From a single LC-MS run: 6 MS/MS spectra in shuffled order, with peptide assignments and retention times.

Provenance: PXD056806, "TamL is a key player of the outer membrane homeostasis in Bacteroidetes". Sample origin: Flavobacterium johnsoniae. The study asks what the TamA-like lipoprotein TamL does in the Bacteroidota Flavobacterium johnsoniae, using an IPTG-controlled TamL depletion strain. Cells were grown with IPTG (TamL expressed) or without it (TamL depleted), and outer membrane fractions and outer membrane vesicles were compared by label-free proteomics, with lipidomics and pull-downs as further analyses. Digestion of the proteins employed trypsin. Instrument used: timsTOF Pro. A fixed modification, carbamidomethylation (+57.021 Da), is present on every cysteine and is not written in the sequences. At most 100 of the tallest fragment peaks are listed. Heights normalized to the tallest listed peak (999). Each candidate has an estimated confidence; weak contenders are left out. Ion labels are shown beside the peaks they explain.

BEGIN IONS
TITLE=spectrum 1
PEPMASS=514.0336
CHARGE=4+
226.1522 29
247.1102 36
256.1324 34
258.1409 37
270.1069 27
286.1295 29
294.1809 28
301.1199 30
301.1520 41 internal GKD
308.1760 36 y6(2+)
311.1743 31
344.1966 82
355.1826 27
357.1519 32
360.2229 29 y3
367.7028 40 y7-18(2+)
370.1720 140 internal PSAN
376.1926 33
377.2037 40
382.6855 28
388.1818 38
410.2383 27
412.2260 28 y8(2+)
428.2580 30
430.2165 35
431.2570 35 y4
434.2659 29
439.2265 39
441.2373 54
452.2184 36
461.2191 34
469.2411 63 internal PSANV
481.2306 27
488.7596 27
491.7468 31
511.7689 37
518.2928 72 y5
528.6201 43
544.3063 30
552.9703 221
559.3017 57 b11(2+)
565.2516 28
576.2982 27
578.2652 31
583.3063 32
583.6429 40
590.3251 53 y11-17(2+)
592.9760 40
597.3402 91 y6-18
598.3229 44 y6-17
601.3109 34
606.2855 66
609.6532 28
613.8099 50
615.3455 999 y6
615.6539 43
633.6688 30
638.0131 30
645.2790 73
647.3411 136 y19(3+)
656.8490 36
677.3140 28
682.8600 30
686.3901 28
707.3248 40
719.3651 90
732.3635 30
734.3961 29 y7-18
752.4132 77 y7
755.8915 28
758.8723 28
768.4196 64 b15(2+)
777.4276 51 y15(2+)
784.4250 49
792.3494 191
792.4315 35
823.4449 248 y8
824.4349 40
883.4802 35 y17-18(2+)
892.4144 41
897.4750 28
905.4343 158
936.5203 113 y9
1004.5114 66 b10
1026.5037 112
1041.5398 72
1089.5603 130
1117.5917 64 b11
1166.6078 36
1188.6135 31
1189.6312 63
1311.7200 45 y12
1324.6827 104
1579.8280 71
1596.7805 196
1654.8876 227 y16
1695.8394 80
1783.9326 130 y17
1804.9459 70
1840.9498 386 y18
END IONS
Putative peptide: IVGETGGKDFIIAHPSANVK
Confidence in the match: 99%
RT: 44.5 min

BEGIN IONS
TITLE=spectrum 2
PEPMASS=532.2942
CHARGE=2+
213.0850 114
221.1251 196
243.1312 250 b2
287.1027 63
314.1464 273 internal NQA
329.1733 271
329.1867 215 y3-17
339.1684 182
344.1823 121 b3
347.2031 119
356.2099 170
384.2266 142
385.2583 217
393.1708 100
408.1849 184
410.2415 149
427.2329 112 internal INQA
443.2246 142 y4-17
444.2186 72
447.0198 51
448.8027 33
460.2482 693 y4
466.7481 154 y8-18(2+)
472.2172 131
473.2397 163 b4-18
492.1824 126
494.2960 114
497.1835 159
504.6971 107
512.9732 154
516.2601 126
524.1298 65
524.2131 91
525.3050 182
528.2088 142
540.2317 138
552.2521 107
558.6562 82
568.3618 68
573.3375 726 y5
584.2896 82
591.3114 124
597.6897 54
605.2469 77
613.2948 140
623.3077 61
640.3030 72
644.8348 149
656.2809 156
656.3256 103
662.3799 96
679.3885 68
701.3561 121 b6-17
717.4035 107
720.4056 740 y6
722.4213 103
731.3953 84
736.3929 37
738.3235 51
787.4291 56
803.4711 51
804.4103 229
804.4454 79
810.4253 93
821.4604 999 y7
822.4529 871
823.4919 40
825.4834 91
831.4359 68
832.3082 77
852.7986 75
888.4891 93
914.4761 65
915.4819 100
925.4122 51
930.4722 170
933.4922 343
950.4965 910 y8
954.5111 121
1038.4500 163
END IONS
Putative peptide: LETFINQAK
Confidence in the match: 99%
RT: 38.7 min

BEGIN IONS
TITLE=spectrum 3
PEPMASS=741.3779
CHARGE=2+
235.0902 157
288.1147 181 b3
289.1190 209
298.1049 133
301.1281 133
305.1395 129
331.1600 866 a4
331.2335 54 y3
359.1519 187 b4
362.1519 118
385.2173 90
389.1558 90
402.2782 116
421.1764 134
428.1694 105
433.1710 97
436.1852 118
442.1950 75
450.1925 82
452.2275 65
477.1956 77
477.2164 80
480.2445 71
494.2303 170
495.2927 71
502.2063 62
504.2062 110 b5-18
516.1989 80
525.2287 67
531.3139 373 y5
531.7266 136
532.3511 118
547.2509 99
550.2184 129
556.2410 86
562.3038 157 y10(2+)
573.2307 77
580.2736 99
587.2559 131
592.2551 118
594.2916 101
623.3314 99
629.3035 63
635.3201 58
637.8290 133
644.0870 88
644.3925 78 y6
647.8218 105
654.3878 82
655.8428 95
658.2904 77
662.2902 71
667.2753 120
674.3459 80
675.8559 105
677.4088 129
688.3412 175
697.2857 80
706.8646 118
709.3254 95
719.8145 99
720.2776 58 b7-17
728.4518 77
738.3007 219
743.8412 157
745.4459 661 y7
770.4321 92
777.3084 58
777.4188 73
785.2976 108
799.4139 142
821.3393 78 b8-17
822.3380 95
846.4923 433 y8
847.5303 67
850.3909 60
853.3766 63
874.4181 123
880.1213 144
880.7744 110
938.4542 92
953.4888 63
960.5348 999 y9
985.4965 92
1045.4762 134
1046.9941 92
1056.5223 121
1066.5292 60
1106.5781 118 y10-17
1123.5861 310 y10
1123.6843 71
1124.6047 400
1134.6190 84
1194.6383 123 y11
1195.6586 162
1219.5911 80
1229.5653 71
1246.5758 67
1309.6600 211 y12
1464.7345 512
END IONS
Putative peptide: ATDAYNTTIEAIAK
Confidence in the match: 99%
RT: 54.0 min

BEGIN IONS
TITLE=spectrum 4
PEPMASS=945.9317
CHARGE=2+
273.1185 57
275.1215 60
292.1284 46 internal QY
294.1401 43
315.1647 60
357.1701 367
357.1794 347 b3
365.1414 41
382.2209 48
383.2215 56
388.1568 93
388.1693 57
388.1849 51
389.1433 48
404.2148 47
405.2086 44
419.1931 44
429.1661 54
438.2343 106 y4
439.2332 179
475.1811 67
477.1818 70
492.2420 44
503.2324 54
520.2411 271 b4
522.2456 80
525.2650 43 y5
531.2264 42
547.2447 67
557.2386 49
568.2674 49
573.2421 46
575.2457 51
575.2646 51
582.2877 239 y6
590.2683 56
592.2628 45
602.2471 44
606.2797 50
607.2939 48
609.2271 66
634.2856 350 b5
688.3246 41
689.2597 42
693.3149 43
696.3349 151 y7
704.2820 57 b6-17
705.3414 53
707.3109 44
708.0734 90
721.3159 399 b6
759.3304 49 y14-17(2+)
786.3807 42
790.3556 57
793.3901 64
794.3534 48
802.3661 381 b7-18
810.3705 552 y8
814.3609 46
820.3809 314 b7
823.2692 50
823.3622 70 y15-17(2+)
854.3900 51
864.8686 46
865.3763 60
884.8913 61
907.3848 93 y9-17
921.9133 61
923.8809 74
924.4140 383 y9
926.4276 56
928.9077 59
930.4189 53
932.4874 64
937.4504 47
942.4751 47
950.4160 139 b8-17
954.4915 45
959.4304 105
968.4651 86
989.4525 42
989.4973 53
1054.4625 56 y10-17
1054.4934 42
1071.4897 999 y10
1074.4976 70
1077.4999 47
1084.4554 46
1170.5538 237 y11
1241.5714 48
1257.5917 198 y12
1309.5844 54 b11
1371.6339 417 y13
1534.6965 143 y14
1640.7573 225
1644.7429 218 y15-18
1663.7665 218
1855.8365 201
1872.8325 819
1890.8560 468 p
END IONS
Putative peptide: DIQYNSVFNNNGSGYAK
Confidence in the match: 99%
RT: 54.1 min

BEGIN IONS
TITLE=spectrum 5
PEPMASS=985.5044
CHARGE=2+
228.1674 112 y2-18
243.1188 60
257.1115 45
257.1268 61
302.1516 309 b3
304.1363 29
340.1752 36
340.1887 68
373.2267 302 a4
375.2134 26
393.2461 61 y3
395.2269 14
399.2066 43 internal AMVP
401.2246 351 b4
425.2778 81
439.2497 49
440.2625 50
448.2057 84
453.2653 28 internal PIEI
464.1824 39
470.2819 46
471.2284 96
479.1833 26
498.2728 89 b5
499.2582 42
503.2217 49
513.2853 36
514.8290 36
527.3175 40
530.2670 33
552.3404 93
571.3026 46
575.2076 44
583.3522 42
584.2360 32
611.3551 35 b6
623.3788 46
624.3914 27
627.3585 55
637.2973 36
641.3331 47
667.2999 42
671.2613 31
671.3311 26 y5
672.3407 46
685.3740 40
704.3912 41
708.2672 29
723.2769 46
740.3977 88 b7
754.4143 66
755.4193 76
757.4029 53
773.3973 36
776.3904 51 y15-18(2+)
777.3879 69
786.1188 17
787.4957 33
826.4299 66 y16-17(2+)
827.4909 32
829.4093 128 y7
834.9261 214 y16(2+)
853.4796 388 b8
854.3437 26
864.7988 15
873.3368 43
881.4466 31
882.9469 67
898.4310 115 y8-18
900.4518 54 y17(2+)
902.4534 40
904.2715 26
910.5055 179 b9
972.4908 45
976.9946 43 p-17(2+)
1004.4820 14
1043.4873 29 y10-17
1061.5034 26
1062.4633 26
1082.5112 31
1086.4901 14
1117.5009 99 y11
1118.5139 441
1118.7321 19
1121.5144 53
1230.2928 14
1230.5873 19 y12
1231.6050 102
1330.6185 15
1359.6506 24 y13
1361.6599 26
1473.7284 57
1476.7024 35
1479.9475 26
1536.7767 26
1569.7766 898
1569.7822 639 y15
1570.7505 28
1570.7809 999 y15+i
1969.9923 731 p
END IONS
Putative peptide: VAMVPIEIGGSSGTDYFVK
Confidence in the match: 99%
RT: 75.4 min

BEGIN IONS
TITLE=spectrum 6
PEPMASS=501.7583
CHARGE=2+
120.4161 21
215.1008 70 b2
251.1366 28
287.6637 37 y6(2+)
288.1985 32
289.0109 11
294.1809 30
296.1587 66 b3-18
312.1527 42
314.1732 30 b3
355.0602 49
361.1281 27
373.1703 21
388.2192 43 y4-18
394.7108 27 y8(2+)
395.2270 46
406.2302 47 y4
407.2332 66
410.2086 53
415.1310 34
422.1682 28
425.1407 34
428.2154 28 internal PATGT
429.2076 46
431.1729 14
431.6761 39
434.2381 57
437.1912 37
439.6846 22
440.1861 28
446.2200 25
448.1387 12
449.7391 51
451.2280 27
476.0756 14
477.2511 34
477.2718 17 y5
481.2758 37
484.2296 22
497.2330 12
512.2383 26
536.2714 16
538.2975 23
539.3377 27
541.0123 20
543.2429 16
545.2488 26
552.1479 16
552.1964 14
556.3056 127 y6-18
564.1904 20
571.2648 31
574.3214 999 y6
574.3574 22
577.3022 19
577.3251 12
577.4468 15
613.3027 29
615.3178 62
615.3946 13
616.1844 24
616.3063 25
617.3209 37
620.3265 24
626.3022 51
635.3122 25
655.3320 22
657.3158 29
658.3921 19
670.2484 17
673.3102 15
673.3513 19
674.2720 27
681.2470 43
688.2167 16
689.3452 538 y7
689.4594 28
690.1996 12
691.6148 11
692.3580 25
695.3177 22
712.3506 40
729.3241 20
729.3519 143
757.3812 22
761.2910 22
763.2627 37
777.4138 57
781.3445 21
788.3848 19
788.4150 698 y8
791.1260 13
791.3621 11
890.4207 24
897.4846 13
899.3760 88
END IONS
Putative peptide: DVVDPATGTK
Confidence in the match: 99%
RT: 16.2 min